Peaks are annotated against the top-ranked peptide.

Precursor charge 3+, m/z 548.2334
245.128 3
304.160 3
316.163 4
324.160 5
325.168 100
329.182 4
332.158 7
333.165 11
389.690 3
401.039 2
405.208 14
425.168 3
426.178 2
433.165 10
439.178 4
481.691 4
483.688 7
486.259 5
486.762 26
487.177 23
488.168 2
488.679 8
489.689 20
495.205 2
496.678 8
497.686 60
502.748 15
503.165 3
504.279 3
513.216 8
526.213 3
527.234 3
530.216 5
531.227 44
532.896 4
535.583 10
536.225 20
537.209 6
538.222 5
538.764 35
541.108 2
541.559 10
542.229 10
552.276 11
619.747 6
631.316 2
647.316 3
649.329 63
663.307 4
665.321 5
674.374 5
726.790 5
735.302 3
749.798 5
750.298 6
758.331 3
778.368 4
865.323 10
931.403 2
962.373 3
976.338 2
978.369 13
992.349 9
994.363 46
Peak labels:
- y2 +ER, 304.160
- y3 +T, 405.208
- y4 +F, 552.276
- y5 +P, 649.329
- y5^2, 325.168
- y6 +E, 778.368
- y6^2, 389.690
- b3 +KAE, 329.182
- b6 +EM[Dioxidation]E, 750.298
- b7 +D, 865.323
- b7^2, 433.165
- b8 +E, 994.363
- b8^2, 497.686
- b10^2 +PF, 619.747
- y5-H2O, 631.316
- y5-H2O^2, 316.163
- b8-H2O^2, 488.679
- b9-H2O^2, 537.209
- parent-H2O^3, 542.229
- internal PF, 245.128
Proposed peptide: KAEEM[Dioxidation]EDEPFTER
ID confidence: 90%
Other contenders: none found
PTMs: dioxidation on M5 | Molecular formula: C67H103N17O29S | Theoretical neutral mass: 1641.6828 Da | Mass error: -2.7 ppm | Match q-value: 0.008 | From protein: Thyroid hormone receptor-associated protein 3 (Thrap3, Q569Z6) | Protein positions: 481-493 | Organism: Mus musculus | Precursor neutral mass: 1641.678 Da | Residues whose order the peaks leave open: K1-E3, E4-E6, E12-R13

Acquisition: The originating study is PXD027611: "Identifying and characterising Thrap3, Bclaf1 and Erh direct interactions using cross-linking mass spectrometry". Sample source (organism): Mus musculus. Recorded for this sample: strain: mouse embryonic stem cells; material: nuclear extract; treatment: DSSO cross-linking; extract: anti-ARID1A immunoprecipitation, high-pH reversed-phase fractionated. Digestion was done with trypsin. The instrument in this experiment was Orbitrap Fusion Lumos; ions were fragmented by CID.